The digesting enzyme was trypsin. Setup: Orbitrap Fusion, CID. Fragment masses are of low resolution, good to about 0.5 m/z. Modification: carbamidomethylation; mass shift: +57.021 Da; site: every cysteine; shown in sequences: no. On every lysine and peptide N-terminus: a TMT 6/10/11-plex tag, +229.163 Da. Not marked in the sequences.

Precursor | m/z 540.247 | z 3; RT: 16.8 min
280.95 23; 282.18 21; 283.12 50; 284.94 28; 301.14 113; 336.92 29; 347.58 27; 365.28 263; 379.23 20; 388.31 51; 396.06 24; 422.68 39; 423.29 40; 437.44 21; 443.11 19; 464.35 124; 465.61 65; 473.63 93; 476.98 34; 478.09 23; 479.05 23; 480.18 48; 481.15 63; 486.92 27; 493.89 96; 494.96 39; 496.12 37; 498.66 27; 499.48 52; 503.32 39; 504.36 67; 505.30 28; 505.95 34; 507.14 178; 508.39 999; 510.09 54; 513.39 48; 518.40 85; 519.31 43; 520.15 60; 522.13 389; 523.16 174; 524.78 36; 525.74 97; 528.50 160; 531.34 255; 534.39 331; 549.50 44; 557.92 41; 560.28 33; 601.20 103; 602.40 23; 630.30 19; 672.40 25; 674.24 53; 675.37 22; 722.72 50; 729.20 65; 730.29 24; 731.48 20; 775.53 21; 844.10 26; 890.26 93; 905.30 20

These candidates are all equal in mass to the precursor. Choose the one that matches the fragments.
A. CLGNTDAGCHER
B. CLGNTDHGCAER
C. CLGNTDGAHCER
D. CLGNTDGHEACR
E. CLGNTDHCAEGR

CLGNTDGAHCER, labeled C.

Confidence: 99%
Peak labels: y4(2+) (301.14) | y6(2+) (365.28) | y7(2+) (422.68) | y8(2+) (473.63) | b2 (503.32) | parent-18(3+) (534.39) | b3 (560.28) | y4 (601.20) | b4 (674.24) | b4+i (675.37) | b11(2+) (722.72) | y6 (729.20) | y6+i (730.29) | b6 (890.26)